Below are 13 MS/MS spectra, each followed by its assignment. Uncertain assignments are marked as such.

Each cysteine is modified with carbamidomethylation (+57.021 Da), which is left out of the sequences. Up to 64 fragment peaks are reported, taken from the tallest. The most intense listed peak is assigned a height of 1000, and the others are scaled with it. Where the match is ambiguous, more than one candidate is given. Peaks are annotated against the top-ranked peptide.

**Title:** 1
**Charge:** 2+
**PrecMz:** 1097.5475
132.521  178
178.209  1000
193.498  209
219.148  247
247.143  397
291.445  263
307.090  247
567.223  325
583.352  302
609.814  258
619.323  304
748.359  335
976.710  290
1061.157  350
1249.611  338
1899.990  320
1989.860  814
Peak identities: 748.359 y7, 1249.611 y12, 247.143 b2, 219.148 a2
Proposed peptide: VFVGGDLTGVAETTVESVNDGK
Estimated probability: 60%

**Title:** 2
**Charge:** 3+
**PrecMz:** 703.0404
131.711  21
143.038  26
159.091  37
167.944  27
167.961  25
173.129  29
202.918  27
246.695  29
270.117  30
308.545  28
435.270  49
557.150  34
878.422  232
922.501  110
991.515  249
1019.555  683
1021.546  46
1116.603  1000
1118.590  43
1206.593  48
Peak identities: 435.270 y3, 922.501 y8, 1019.555 y9, 1116.603 y10, 878.422 b7, 991.515 b8, 159.091 imm W
Proposed peptide: WQQHQGLLPPGTTIDLFR
Estimated probability: 90%
Modified residues: none
Monoisotopic mass: 2106.1011 Da
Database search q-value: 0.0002
Source protein: WD40 repeat-containing protein SMU1 (LOC118270110, A0A9R0D673)
Residues: 171-188

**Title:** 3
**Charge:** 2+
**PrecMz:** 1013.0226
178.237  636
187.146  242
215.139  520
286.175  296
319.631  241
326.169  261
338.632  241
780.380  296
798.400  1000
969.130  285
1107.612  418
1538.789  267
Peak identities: 215.139 b2, 286.175 b3, 798.400 b8, 1107.612 b11, 1538.789 y14-NH3, 780.380 b8-H2O, 187.146 a2
Proposed peptide: TLASPEQAPVLQEEIETVA
Estimated probability: 60%

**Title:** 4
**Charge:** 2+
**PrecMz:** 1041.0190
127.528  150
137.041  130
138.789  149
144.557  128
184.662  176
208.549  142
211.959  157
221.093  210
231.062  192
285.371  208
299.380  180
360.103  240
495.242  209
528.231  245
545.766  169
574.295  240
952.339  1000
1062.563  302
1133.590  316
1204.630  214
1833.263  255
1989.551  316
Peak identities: 574.295 y5, 1062.563 y9, 1133.590 y10, 1204.630 y11, 221.093 b2
Proposed peptide: GYELAQTNAAFLLDNGEVR
Estimated probability: 90%
Modified residues: none
Monoisotopic mass: 2080.0225 Da
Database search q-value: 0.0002
Source protein: Protein sel-1 homolog 1 isoform X1 (LOC113504919, A0A7E5WR41)
Residues: 558-576

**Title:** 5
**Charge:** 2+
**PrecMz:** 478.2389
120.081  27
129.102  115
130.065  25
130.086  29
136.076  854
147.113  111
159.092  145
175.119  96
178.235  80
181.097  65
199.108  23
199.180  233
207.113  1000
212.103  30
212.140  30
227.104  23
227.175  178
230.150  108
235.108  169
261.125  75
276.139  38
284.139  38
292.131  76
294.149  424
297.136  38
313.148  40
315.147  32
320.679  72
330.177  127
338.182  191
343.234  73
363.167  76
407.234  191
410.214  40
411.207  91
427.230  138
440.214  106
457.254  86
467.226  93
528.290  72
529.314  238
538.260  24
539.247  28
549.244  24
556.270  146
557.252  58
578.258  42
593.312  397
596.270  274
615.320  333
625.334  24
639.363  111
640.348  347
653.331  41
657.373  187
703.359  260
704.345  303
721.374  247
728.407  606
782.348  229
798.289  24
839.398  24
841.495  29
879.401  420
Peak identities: 147.113 y1, 294.149 y2, 407.234 y3, 593.312 y4, 721.374 y5, 235.108 b2, 363.167 b3, 549.244 b4, 129.102 y1-H2O, 130.086 y1-NH3, 230.150 y2-CH4SO, 276.139 y2-H2O, 343.234 y3-CH4SO, 529.314 y4-CH4SO, 657.373 y5-CH4SO, 704.345 y5-NH3, 207.113 a2, 261.125 int IM(ox), 292.131 int YQ, 315.147 int QW, 136.076 imm Y, 159.092 imm W
Proposed peptide: AYQWIM(ox)K
Estimated probability: 99%
Modified residues: oxidation on M6
Monoisotopic mass: 954.4633 Da
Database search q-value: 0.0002

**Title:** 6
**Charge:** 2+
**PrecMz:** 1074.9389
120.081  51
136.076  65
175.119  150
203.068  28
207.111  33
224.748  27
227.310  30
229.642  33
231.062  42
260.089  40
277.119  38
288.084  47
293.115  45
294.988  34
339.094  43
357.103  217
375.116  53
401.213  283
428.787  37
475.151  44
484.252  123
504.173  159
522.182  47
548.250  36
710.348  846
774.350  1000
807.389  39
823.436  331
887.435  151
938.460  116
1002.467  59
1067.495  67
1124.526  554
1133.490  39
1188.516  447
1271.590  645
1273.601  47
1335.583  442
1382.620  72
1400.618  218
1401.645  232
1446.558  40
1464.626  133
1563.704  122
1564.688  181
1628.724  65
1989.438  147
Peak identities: 175.119 y1, 401.213 y3, 548.250 y4, 774.350 y6, 887.435 y7, 1002.467 y8, 1188.516 y10, 1335.583 y11, 1464.626 y12, 231.062 b2, 288.084 b3, 375.116 b4, 522.182 b5, 484.252 y4-CH4SO, 710.348 y6-CH4SO, 823.436 y7-CH4SO, 938.460 y8-CH4SO, 1067.495 y9-CH4SO, 1124.526 y10-CH4SO, 1271.590 y11-CH4SO, 1563.704 y13-CH4SO, 357.103 b4-H2O, 504.173 b5-H2O, 203.068 a2, 260.089 a3, 277.119 int EF, 293.115 int YE, 120.081 imm F, 136.076 imm Y
Proposed peptide: DDGSFYEFGEDIPEM(ox)PER
Estimated probability: 99%
Modified residues: oxidation on M15
Monoisotopic mass: 2147.8630 Da
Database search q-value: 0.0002
Source protein: Asparagine--tRNA ligase, cytoplasmic (LOC113503013, A0A7E5WIQ6)
Residues: 414-431

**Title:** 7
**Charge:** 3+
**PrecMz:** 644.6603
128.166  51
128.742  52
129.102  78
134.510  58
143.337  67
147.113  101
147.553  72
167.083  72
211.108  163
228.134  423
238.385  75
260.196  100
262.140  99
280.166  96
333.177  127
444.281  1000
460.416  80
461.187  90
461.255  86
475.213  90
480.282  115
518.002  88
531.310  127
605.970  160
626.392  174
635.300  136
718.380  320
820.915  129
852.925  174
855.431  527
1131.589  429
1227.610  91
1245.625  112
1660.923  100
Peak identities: 147.113 y1, 262.140 y2, 333.177 y3, 718.380 y7, 855.431 y8, 1131.589 y10, 852.925 y15++, 228.134 b2, 129.102 y1-H2O, 211.108 b2-NH3
Proposed peptide: VQNAM(ox)QLYIHSQAVADK
Estimated probability: 90%
Modified residues: oxidation on M5
Monoisotopic mass: 1930.9571 Da
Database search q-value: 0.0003

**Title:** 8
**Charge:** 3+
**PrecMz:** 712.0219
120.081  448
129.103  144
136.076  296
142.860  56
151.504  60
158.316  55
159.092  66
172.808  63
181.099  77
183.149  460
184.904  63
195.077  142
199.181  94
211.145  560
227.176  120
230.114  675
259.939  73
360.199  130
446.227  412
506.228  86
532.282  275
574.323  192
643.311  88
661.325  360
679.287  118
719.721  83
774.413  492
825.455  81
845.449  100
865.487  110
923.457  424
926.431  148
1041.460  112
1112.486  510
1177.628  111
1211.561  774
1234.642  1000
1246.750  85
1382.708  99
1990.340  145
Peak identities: 360.199 y4, 532.282 y6, 661.325 y7, 774.413 y8, 845.449 y9, 227.176 b2, 865.487 b8, 643.311 y7-H2O, 199.181 a2, 136.076 imm Y
Proposed peptide: LINVNDPVYCTALETAAGGR
Estimated probability: 90%
Modified residues: only the fixed ones
Monoisotopic mass: 2133.0525 Da
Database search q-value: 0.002
Source protein: Structural maintenance of chromosomes protein (LOC113492451, A0A7E5VBM4)
Residues: 525-544

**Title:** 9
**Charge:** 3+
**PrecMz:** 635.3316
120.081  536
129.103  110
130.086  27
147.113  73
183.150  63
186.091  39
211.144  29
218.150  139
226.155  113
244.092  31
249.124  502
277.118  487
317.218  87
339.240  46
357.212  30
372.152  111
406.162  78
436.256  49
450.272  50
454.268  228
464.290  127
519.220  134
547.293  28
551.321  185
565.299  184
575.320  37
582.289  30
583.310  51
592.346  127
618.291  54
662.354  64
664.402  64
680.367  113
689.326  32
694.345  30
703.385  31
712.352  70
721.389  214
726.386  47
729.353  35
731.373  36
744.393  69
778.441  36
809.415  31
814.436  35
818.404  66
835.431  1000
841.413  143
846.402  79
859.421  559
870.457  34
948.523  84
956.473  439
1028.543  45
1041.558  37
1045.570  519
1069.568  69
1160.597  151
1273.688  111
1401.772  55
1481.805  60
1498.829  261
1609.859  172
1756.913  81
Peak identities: 147.113 y1, 218.150 y2, 317.218 y3, 464.290 y4, 592.346 y5, 721.389 y6, 835.431 y7, 948.523 y8, 1045.570 y9, 1160.597 y10, 1273.688 y11, 1401.772 y12, 1498.829 y13, 814.436 y14++, 1756.913 y15, 277.118 b2, 406.162 b3, 744.393 b6, 859.421 b7, 956.473 b8, 1069.568 b9, 129.103 y1-H2O, 130.086 y1-NH3, 575.320 y5-NH3, 703.385 y6-H2O, 818.404 y7-NH3, 1028.543 y9-NH3, 1481.805 y13-NH3, 1609.859 y14-H2O, 726.386 b6-H2O, 841.413 b7-H2O, 249.124 a2, 1041.558 a9, 183.150 int PI-CO, 211.144 int PI, 226.155 int PK, 244.092 int NE, 339.240 int PKL, 357.212 int KLD, 372.152 int NEQ, 454.268 int PKLD, 519.220 int NEQF, 551.321 int PKLDP, 582.289 int PINEQ, 664.402 int PKLDPI, 729.353 int PINEQF, 120.081 imm F
Proposed peptide: FEEPKLDPINEQFVAK
Estimated probability: 99%
Modified residues: none
Monoisotopic mass: 1902.9727 Da
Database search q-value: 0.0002
Source protein: ATP synthase-coupling factor 6, mitochondrial-like (LOC113506716, A0A7E5WWW9)
Residues: 122-137

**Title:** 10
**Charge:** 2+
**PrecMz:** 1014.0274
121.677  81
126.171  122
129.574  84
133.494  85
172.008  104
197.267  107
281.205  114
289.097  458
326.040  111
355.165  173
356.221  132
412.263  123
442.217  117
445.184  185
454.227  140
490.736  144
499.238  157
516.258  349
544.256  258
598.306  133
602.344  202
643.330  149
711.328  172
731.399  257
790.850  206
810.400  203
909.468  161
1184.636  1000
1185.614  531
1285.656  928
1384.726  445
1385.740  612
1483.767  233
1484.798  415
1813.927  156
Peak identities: 602.344 y5, 731.399 y6, 1184.636 y10, 1285.656 y11, 1384.726 y12, 289.097 b3, 445.184 b5, 544.256 b6, 643.330 b7, 516.258 a6, 355.165 int PEQ, 454.227 int PEQV, 711.328 int PEQVEQ, 1385.740 y12 13C
Proposed peptide: ACGVGVVVTPEQVEQVVEK
Estimated probability: 90%
Modified residues: only the fixed ones
Monoisotopic mass: 2026.0405 Da
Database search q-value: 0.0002
Source protein: Probable glutamine--tRNA ligase (LOC113508384, A0A7E5X451)
Residues: 110-128

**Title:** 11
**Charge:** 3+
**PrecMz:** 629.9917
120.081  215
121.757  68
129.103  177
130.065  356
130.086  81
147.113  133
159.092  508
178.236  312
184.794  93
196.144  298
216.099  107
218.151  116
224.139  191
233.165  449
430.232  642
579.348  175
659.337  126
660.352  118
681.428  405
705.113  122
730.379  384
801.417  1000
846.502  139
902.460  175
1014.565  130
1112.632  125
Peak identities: 147.113 y1, 218.151 y2, 430.232 y4, 659.337 y6, 730.379 y7, 801.417 y8, 902.460 y9, 129.103 y1-H2O, 130.086 y1-NH3, 233.165 a2, 216.099 int QS, 120.081 imm F, 159.092 imm W
Proposed peptide: FLQSLPNWTAATQPDAK
Estimated probability: 90%
Modified residues: none
Monoisotopic mass: 1886.9527 Da
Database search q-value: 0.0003
Source protein: Exocyst complex component Sec8 (LOC113495324, A0A7E5VNP9)
Residues: 612-628

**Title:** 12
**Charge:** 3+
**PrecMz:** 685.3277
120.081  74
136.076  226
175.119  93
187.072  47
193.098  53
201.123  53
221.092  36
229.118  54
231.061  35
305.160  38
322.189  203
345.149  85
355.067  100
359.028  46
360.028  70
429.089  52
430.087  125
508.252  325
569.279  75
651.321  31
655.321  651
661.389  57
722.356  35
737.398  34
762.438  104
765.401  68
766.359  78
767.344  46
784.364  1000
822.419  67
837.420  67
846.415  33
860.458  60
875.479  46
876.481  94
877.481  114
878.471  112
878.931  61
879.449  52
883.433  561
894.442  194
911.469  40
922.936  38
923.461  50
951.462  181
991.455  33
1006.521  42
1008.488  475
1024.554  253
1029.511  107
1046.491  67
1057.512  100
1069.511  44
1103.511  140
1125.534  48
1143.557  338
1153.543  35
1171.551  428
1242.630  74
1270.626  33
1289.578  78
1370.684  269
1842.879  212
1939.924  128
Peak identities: 175.119 y1, 322.189 y2, 508.252 y4, 655.321 y5, 784.364 y6, 883.433 y7, 1046.491 y8, 1103.511 y9, 1289.578 y11, 1842.879 y16, 1939.924 y17, 569.279 b6, 765.401 b8, 822.419 b9, 951.462 b10, 1008.488 b11, 1171.551 b12, 1270.626 b13, 305.160 y2-NH3, 766.359 y6-H2O, 767.344 y6-NH3, 991.455 b11-NH3, 1153.543 b12-H2O, 1143.557 a12, 1242.630 a13, 187.072 int GE, 193.098 int GY-CO, 201.123 int VE-CO, 221.092 int GY, 229.118 int VE, 120.081 imm F, 136.076 imm Y
Proposed peptide: GGPSNRPVGEGYVEFGEFR
Estimated probability: 99%
Modified residues: none
Monoisotopic mass: 2052.9654 Da
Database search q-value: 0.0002
Source protein: Solute carrier family 12 member 9 (LOC113496262, A0A7E5VSC7)
Residues: 35-53

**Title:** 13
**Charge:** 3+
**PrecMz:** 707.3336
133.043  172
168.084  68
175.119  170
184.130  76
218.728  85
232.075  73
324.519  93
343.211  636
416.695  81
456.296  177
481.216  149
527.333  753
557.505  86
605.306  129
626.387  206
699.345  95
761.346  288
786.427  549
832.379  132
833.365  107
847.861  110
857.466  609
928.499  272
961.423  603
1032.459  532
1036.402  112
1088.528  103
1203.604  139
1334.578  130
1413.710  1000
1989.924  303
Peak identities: 175.119 y1, 343.211 y3, 456.296 y4, 527.333 y5, 626.387 y6, 786.427 y7, 857.466 y8, 928.499 y9, 1088.528 y10, 761.346 b7, 832.379 b8, 416.695 b8++, 961.423 b9, 481.216 b9++, 1032.459 b10, 1334.578 b13, 232.075 int AC, 133.043 imm C(cam)
Proposed peptide: RSTAESEAEACAACVALPAR
Estimated probability: 99%
Modified residues: only the fixed ones
Monoisotopic mass: 2118.9786 Da
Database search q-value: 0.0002
Source protein: Dedicator of cytokinesis protein 1 isoform X1 (LOC113495489, A0A7E5VP45)
Residues: 554-573

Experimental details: The study's record names Spodoptera frugiperda and Trichoplusia ni. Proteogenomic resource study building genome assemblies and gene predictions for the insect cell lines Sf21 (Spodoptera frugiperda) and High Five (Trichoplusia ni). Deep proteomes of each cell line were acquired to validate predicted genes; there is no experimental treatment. The protein sample was treated with trypsin for digestion. Where isotope peaks gave a fragment's charge, it was converted to its singly charged m/z.